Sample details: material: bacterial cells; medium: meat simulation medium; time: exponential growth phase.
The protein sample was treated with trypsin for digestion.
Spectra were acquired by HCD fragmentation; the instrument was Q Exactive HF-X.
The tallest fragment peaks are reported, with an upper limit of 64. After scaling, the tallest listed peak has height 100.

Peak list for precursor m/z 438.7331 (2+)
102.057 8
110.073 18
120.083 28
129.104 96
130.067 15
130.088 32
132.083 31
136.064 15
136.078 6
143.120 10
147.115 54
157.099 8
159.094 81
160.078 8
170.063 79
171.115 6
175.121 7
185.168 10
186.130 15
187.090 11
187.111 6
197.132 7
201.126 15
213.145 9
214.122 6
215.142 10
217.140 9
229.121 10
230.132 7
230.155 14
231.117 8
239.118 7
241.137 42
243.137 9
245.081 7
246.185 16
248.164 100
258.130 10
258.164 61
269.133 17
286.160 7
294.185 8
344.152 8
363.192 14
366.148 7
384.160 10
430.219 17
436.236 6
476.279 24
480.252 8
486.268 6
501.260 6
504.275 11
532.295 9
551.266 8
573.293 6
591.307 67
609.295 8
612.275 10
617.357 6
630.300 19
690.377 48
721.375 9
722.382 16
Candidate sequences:
- WVDLDTK, firm
Monoisotopic mass: 875.4389 Da; Mass error: +14.5 ppm; Share of listed intensity explained: 53%; Bond coverage: 6 of 6; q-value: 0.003; Source protein: Protein DltD (dltD, A0A291KH91); Location: 378-384; Organism: Brochothrix thermosphacta; Observed mass: 875.452 Da; Stretches of unproven order: none
Annotation:
129.104,y1-H2O+
130.088,y1-NH3+
147.115,y1+
159.094,imm. W
201.126,DL-CO internal
229.121,DL internal
230.132,y4-NH3++
230.155,y2-H2O+
248.164,y2+
258.164,a2+
286.160,b2+
344.152,DLD internal
363.192,y3+
430.219,parent-NH3++
476.279,y4+
573.293,y5-H2O+
591.307,y5+
690.377,y6+